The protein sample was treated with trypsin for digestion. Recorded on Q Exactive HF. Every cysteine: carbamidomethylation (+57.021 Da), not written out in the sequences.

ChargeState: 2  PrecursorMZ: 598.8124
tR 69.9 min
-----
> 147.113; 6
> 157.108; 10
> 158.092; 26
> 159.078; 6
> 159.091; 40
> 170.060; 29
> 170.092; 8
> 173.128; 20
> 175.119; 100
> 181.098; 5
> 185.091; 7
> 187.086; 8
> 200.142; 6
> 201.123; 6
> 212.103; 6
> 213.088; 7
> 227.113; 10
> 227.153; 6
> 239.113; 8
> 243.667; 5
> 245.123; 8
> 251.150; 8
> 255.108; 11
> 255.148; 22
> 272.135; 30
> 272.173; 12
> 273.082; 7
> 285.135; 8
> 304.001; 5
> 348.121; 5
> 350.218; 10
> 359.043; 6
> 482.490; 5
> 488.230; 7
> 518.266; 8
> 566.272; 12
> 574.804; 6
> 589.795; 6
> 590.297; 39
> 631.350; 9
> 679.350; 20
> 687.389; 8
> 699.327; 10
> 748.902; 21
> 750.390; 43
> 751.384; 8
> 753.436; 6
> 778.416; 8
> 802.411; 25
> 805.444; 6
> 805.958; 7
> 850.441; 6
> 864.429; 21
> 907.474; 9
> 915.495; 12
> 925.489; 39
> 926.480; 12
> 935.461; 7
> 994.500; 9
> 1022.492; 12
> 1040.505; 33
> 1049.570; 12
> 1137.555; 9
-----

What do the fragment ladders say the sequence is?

Precursor: m/z 598.8124; charge: 2+; neutral mass: 1195.610 Da.

The y-ion series, read from the C-terminus, with a start of 19.018 (water plus a proton):
y1 175.119: +156.101 = R
y 518.266: +343.147 = an unassigned stretch
y 631.350: +113.084 = L/I
y 778.416: +147.066 = F
y 925.489: +147.073 = F
y 1040.505: +115.016 = D
MH+ minus the last y ion: 156.11 = R

Beginning at a proton (1.007), read the b ions from the N-terminus:
b2 272.135: +271.128 = a gap that could be D + R
b4 566.272: +294.137 = maybe F + F
b5 679.350: +113.078 = L/I
b6 750.390: +71.040 = A
b7 864.429: +114.039 = N
b8 935.461: +71.032 = A
b9 1022.492: +87.031 = S
Beyond the last b ion, up to the whole peptide (MH+, less water): 156.11 = R

The peptide matched here is RDFFLANASR; its mass is calculated as 1195.610 Da. The ladders do not distinguish L from I.

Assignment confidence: 99%
Marked peaks: 157.108 (y1-H2O), 158.092 (y1-NH3), 175.119 (y1), 245.123 (y2-NH3), 255.108 (b2-NH3), 272.135 (b2), 518.266 (y5), 566.272 (b4), 590.297 (precursor-NH3++), 631.350 (y6), 679.350 (b5), 750.390 (b6), 778.416 (y7), 864.429 (b7), 907.474 (y8-H2O), 925.489 (y8), 935.461 (b8), 994.500 (a9), 1022.492 (b9), 1040.505 (y9)